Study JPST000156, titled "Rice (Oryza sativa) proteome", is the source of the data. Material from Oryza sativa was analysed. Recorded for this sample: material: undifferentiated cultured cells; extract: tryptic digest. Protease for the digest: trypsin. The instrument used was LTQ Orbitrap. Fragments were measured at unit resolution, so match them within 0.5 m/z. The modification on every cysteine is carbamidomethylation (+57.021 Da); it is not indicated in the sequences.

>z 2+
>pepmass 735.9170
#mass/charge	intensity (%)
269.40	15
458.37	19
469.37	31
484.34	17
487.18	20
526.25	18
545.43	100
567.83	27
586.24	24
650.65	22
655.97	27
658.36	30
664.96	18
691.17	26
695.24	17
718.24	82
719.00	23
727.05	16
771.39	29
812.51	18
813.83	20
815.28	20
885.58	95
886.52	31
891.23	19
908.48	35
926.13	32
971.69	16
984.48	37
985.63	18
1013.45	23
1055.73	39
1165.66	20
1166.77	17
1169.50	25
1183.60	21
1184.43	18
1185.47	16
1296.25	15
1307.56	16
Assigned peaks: y4 at 458.37 | y5 +S at 545.43 | y6 +L at 658.36 | y7 +L at 771.39 | y8 +N at 885.58 | y9 +V at 984.48 | y10 +A at 1055.73 | y13 2+ +DGT at 664.96 | b6 at 487.18 | b7 +V at 586.24 | b11 at 1013.45 | b13 +AV at 1183.60 | y13-H2O 2+ at 655.97 | b6-H2O at 469.37 | b10-H2O at 908.48 | b13-H2O at 1165.66 | precursor-H2O 2+ at 727.05 | y8 iso1 at 886.52 | y9 iso1 at 985.63 | b13-H2O iso1 at 1166.77 | b13 iso1 at 1184.43
Proposed sequence: AADGTAVNLLSAVLR
Match probability: 99%
Chemical formula: C63H111N19O21
Calculated mass: 1469.8202 Da
Mass error: -0.5 ppm
Intensity explained: 60%
Bond coverage: 9 of 14
Protein match: RING-type E3 ubiquitin transferase (OsJ_19506, B9FLK1)
Residues the ladder does not order: D3-T5, A12-V13, L14-R15